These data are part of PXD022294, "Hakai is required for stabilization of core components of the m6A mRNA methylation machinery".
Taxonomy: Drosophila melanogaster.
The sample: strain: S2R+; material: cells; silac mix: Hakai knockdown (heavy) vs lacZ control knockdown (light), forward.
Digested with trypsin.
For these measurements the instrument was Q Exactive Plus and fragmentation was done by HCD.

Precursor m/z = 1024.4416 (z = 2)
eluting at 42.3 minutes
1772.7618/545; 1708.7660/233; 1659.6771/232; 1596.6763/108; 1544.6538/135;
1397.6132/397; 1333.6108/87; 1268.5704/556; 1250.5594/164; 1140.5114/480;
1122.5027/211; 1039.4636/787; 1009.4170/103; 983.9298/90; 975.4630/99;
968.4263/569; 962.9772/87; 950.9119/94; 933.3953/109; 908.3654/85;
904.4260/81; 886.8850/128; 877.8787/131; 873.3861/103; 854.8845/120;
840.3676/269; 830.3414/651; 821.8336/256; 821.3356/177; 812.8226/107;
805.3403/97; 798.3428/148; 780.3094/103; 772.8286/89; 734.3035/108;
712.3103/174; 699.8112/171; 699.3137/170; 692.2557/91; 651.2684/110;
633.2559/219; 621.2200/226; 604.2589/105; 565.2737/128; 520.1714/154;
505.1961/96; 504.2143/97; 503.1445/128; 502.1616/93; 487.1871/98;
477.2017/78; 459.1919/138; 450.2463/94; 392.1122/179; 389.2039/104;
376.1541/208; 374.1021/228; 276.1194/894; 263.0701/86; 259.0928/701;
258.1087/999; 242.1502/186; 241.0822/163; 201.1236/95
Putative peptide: AQLHDM[Oxidation]QQATQEM[Oxidation]DIQE (0.99)
Modified residues: oxidation on M6 and oxidation on M13
Calculated mass: 2046.8623 Da
Error: +3.1 ppm
Bond coverage: 13 of 16
Protein match: Rab proteins geranylgeranyltransferase component A (Rep, Q9V8W3)
Position in protein: 495-511
Organism: Drosophila melanogaster
Neutral mass: 2046.869 Da
Residues whose order the peaks leave open: A1-H4
Peak identities: 258.11 (y2-H2O) | 276.12 (y2) | 1039.46 (b9) | 259.09 (y2-NH3) | 830.34 (b14²⁺) | 968.43 (b8) | 1268.57 (b11) | 1772.76 (b15) | 1140.51 (b10) | 1397.61 (b12) | 840.37 (b7) | 821.83 (b14-NH3²⁺) | 1708.77 (b15-CH4SO) | 1659.68 (b14) | 374.10 (internal EM[Oxidation]D-H2O) | 633.26 (y5-H2O) | 1122.50 (b10-H2O) | 376.15 (internal M[Oxidation]DI) | 242.15 (internal QL) | 392.11 (internal EM[Oxidation]D) | 821.34 (b14-H2O²⁺) | 712.31 (b6) | 699.81 (b12²⁺+i) | 699.31 (b12²⁺) | 1250.56 (b11-H2O) | 520.17 (internal QEM[Oxidation]D) | 1544.65 (b13) | 877.88 (b15-H2O²⁺) | 565.27 (b5) | 886.89 (b15²⁺) | 651.27 (y5) | 389.20 (y3) | 1009.42 (y8) | 780.31 (y6) | 975.46 (b9-CH4SO) | 504.21 (internal M[Oxidation]DIQ) | 505.20 (internal EM[Oxidation]DI) | 950.91 (b16²⁺) | 450.25 (b4) | 772.83 (b13²⁺) | 1333.61 (b12-CH4SO) | 263.07 (internal DM[Oxidation]) | 908.37 (y7) | 904.43 (b8-CH4SO)